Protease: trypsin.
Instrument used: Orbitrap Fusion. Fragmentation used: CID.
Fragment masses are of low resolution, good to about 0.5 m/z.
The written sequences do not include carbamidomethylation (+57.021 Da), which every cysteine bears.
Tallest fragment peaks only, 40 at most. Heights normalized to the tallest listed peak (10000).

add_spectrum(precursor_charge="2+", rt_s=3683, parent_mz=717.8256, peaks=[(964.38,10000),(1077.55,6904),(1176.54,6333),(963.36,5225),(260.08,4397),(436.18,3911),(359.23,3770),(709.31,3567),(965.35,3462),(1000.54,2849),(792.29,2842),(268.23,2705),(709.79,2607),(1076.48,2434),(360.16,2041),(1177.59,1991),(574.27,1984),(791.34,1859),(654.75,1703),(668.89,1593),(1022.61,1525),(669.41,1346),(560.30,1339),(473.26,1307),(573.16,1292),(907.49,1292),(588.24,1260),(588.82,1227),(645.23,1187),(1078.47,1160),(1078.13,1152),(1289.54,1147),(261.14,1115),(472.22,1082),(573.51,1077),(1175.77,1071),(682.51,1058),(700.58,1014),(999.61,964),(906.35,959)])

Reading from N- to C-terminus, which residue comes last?
K (lysine).

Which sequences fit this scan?
VCVLGDAFHCEK
Match confidence: 0.99

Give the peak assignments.
y3 436.18
y4 573.16
y6 791.34
y7 906.35
y8 963.36
y9 1076.48
y10^2+ 588.24
b2 260.08
b3 359.23
b4 472.22
b9 999.61
y8-18^2+ 473.26
precursor-18^2+ 709.31
precursor-17^2+ 709.79

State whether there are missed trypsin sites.
Count: 0.

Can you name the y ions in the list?
y3, y4, y6, y7, y8, y9 and y10.

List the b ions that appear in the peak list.
b2, b3, b4 and b9.